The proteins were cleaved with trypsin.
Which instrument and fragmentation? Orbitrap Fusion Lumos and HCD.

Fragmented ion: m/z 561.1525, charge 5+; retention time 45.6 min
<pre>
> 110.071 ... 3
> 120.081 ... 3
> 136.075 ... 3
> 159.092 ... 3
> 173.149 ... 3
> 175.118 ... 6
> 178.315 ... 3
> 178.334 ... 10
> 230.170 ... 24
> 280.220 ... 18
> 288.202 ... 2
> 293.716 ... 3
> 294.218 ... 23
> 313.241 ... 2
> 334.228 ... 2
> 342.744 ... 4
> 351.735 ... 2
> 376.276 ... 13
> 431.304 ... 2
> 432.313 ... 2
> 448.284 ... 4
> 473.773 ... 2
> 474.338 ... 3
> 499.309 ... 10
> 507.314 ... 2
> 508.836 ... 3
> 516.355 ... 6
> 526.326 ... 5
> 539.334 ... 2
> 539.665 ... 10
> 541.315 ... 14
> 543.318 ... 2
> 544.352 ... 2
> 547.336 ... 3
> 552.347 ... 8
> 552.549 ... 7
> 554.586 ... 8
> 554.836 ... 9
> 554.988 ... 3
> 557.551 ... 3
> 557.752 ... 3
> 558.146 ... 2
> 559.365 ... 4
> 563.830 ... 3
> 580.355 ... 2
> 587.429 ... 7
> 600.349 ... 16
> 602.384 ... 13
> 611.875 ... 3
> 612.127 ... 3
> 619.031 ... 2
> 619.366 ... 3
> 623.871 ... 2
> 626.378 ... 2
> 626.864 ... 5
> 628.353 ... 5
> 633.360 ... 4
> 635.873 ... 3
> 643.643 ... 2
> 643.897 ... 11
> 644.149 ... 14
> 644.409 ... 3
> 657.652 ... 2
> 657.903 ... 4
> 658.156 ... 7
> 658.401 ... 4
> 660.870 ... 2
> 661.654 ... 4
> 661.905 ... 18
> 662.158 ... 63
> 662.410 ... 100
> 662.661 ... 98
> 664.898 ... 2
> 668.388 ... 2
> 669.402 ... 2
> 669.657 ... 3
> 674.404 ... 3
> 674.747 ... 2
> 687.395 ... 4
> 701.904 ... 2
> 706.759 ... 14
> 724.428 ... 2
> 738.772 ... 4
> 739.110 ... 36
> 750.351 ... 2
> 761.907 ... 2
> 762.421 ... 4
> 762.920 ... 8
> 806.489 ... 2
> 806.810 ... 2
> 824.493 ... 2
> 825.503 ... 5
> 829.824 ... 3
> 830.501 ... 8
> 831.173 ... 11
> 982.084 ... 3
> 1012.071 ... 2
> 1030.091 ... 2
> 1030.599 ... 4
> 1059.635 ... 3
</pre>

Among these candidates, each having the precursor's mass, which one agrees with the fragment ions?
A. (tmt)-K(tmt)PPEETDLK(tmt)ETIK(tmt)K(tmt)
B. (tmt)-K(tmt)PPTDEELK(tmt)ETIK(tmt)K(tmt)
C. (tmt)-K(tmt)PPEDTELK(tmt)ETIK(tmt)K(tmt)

B

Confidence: high, 98%
Fragment ions:
- tag ion, 230.17
- b1(2+), 294.22
- b2-NH3(2+), 334.23
- b2(2+), 342.74
- y1, 376.28
- y4(2+), 474.34
- b5(2+), 499.31
- y7(3+), 516.36
- p-H2O(5+), 557.55
- p-NH3(5+), 557.75
- y8(3+), 559.37
- b6(2+), 563.83
- b1, 587.43
- y9(3+), 602.38
- b10(3+), 619.03
- b10(3+) iso1, 619.37
- b7(2+), 628.35
- y11(3+), 674.40
- y12(3+), 706.76
- y13(3+), 739.11
- y12(2+), 1059.64